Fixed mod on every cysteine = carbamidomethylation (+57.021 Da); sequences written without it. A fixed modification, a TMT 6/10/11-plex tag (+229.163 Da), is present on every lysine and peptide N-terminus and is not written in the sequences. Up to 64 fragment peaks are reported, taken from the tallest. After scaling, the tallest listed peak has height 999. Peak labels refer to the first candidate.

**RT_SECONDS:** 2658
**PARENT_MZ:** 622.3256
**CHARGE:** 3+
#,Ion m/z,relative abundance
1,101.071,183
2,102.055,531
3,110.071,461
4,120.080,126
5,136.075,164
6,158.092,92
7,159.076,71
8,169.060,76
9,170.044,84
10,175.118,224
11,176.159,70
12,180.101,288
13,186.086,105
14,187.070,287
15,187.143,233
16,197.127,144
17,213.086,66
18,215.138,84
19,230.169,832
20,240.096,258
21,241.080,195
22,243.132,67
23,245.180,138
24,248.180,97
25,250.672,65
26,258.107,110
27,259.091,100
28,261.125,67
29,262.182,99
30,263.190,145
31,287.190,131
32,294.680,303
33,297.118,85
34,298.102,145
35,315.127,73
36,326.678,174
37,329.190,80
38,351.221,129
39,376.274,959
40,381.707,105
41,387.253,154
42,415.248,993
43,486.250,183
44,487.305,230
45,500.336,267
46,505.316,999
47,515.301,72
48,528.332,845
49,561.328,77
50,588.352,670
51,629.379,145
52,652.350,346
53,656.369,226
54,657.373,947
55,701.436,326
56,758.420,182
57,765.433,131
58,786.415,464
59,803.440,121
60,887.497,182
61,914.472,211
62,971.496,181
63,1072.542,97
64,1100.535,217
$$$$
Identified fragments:
mz,ion
376.274,y1
505.316,y2
652.350,y3
326.678,y3(2+)
765.433,y4
287.190,b1
415.248,b2
528.332,b3
657.373,b4
786.415,b5
914.472,b6
971.496,b7
1100.535,b8
487.305,y2-18
588.352,y3-64
294.680,y3-64(2+)
701.436,y4-64
887.497,y6-64
387.253,a2
500.336,a3
629.379,a4
758.420,a5
1072.542,a8
158.092,int QG-28
159.076,int GE-28
169.060,int GE-18
186.086,int QG
187.070,int GE
215.138,int IE-28
240.096,int EQ-18
241.080,int EE-18
243.132,int IE
258.107,int EQ
259.091,int EE
261.125,int LM(+15.99)
297.118,int EQG-18
315.127,int EQG
101.071,immonium Q
102.055,immonium E
230.169,tag ion
Call: GQIEEQGELM(+15.99)EK - 0.99
Mods: oxidation on M10
Explained intensity: 78%
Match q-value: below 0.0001
From protein: Pre-mRNA-processing factor 6 (Prpf6, Q91YR7)
Residues: 716-727
Protein's organism: Mus musculus
Observed mass: 1863.955 Da

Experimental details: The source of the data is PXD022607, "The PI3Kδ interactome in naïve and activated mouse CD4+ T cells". Sample organism: Mus musculus. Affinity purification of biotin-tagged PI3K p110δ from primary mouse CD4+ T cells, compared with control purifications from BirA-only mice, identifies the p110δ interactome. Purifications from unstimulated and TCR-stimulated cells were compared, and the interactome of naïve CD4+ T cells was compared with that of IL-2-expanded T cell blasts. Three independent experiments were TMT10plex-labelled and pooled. Experimental condition: material: CD4+ T cell blasts; extract: streptavidin affinity purification; mixed: p110δ-AviTag vs control pull-down, unstimulated vs TCR-stimulated. The peptides come from proteins digested with trypsin. Mass spectrometer Q Exactive Plus, fragmentation HCD.